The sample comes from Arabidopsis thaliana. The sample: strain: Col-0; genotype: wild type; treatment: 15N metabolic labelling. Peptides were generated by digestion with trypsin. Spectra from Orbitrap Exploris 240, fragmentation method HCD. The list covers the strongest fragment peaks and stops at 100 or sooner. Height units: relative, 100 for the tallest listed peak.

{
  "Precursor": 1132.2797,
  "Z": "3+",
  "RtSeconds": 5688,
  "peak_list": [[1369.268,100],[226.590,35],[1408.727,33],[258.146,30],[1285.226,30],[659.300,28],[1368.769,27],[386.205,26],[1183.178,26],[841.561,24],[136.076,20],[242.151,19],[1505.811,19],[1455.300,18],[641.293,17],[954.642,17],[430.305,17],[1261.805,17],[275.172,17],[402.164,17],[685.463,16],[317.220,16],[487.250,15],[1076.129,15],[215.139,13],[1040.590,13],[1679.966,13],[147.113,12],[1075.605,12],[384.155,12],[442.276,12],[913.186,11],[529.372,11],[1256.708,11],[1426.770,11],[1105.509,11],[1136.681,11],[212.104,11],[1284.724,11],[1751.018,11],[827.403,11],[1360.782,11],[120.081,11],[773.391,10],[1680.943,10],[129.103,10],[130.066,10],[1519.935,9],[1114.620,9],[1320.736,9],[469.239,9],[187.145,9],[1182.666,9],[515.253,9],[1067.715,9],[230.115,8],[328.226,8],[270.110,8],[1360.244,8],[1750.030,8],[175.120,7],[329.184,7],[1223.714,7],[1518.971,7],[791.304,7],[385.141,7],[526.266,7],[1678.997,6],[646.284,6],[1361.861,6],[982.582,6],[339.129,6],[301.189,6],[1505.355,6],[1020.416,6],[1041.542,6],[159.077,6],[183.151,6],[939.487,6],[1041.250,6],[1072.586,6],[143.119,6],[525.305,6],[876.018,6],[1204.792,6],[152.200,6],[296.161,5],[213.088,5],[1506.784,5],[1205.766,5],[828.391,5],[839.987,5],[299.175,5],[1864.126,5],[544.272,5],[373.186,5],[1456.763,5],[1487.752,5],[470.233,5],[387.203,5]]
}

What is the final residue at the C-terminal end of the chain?
Lysine, i.e. K.

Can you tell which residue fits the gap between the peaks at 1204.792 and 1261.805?
For a gap of 57.013, the match is glycine (G), with residue mass 57.021.

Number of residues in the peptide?
The peptide is 35 residues long.

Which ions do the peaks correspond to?
* 147.113 = y1
* 317.220 = y3
* 430.305 = y4
* 529.372 = y5
* 685.463 = y7
* 841.561 = y9
* 954.642 = y10
* 1067.715 = y11
* 1204.792 = y12
* 1261.805 = y13
* 1678.997 = y17
* 839.987 = y17²⁺
* 1750.030 = y18
* 982.582 = y20²⁺
* 1075.605 = y22²⁺
* 1182.666 = y24²⁺
* 1284.724 = y26²⁺
* 1368.769 = y28²⁺
* 258.146 = b3
* 386.205 = b4
* 487.250 = b5
* 544.272 = b6
* 659.300 = b7
* 827.403 = b9
* 129.103 = y1-H2O
* 1360.244 = y28-NH3²⁺
* 469.239 = b5-H2O
* 470.233 = b5-NH3
* 526.266 = b6-H2O
* 641.293 = b7-H2O
* 270.110 = int. GDP
* 299.175 = int. GLQ
* 373.186 = int. PAGF
* 402.164 = int. QTGD
* 120.081 = immonium F
* 1285.226 = y26²⁺ isotope
* 1751.018 = y18 isotope

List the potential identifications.
  SGLQTGDPAGFTLADTLAC[+57.0215]GTVGHIIGVGVVLGLK: 0.99